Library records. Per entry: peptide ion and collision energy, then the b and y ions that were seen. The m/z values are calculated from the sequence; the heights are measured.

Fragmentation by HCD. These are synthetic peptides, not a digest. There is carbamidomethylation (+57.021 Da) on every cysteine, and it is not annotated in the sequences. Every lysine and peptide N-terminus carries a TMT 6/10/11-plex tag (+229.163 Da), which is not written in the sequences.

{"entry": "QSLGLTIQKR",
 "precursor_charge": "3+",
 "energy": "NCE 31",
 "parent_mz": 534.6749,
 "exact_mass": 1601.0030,
 "peaks": [[175.12,100.0,"y1"],[615.37,50.0,"b4"],[622.90,100.0,"y9++"],[714.45,100.0,"b9++"],[728.45,50.0,"b5"],[829.50,50.0,"b6"]]}

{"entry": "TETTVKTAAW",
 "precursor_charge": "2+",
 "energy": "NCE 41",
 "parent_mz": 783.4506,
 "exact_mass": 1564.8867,
 "peaks": [[205.10,8.0,"y1"],[276.13,5.0,"y2"],[331.22,39.0,"b1"],[460.26,62.0,"b2"],[559.84,47.0,"b6++"],[561.31,46.0,"b3"],[610.37,49.0,"b7++"],[645.89,42.0,"b8++"],[662.36,100.0,"b4"],[681.41,11.0,"b9++"],[761.42,69.0,"b5"],[805.48,34.0,"y5"],[904.55,11.0,"y6"],[1005.59,10.0,"y7"],[1106.64,15.0,"y8"],[1235.68,6.0,"y9"]]}

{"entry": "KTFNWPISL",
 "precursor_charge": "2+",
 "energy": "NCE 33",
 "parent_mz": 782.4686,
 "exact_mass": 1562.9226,
 "peaks": [[219.13,6.0,"y2"],[332.22,1.0,"y3"],[429.27,19.0,"y4"],[475.30,28.0,"b4++"],[568.34,100.0,"b5++"],[587.43,4.0,"b1"],[615.35,5.0,"y5"],[616.86,15.0,"b6++"],[673.41,70.0,"b7++"],[688.48,2.0,"b2"],[716.92,28.0,"b8++"],[835.54,2.0,"b3"],[949.59,15.0,"b4"],[1135.67,16.0,"b5"]]}

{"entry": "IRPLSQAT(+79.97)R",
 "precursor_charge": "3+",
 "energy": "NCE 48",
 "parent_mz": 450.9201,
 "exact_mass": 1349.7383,
 "peaks": [[175.12,74.0,"y1"],[250.18,23.0,"b2++"],[298.71,5.0,"b3++"],[343.25,100.0,"b1"],[355.25,12.0,"b4++"],[398.77,28.0,"b5++"],[462.80,26.0,"b6++"],[498.31,3.0,"b7++"],[499.36,5.0,"b2"],[596.41,3.0,"b3"],[796.52,5.0,"b5"]]}

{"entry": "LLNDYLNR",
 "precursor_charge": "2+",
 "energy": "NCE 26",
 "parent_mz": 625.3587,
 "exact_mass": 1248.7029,
 "peaks": [[175.12,21.0,"y1"],[289.16,2.0,"y2"],[343.25,16.0,"b1"],[402.25,1.0,"y3"],[456.34,9.0,"b2"],[565.31,99.0,"y4"],[570.38,3.0,"b3"],[680.34,3.0,"y5"],[685.41,100.0,"b4"],[794.38,8.0,"y6"],[848.47,19.0,"b5"],[907.46,21.0,"y7"],[961.56,16.0,"b6"],[1075.60,17.0,"b7"]]}

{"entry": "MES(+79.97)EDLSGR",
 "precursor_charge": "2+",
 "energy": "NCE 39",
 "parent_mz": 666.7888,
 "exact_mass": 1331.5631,
 "peaks": [[175.12,72.0,"y1"],[232.14,10.0,"y2"],[319.17,13.0,"y3"],[361.21,30.0,"b1"],[432.26,100.0,"y4"],[490.25,23.0,"b2"],[547.28,17.0,"y5"],[676.33,10.0,"y6"],[901.32,6.0,"b5"]]}